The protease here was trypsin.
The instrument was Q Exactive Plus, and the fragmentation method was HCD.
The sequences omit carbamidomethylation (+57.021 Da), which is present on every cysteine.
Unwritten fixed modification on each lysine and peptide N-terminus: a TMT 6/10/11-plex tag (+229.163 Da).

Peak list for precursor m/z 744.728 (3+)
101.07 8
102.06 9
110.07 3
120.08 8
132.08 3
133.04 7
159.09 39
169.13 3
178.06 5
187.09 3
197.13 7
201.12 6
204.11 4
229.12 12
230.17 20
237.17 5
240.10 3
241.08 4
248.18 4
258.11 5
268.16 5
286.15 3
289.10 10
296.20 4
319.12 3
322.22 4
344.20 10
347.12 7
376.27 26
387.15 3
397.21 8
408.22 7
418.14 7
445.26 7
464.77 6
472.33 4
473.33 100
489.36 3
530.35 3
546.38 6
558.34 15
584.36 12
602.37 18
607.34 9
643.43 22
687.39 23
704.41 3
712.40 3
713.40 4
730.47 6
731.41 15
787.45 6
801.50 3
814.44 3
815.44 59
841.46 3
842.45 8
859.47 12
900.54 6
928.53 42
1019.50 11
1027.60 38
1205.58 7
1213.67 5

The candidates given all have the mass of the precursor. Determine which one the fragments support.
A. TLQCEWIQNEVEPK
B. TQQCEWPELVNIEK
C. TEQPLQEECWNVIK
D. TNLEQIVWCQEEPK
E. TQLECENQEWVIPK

D.

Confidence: 99%
Matched peaks: 376.27 y(1) | 473.33 y(2) | 237.17 y(2)++ | 602.37 y(3) | 731.41 y(4) | 859.47 y(5) | 1019.50 y(6) | 1205.58 y(7) | 445.26 b(2) | 558.34 b(3) | 687.39 b(4) | 815.44 b(5) | 928.53 b(6) | 1027.60 b(7) | 1213.67 b(8) | 584.36 y(3)-H2O | 713.40 y(4)-H2O | 841.46 y(5)-H2O | 842.45 y(5)-NH3 | 530.35 a(3) | 787.45 a(5) | 900.54 a(6) | 240.10 int. EQ-H2O | 258.11 int. EQ | 289.10 int. CQ | 319.12 int. WC-CO | 347.12 int. WC | 387.15 int. QEE | 418.14 int. CQE | 101.07 Imm-Q | 102.06 Imm-E | 133.04 Imm-C(cam) | 159.09 Imm-W | 230.17 cleaved tag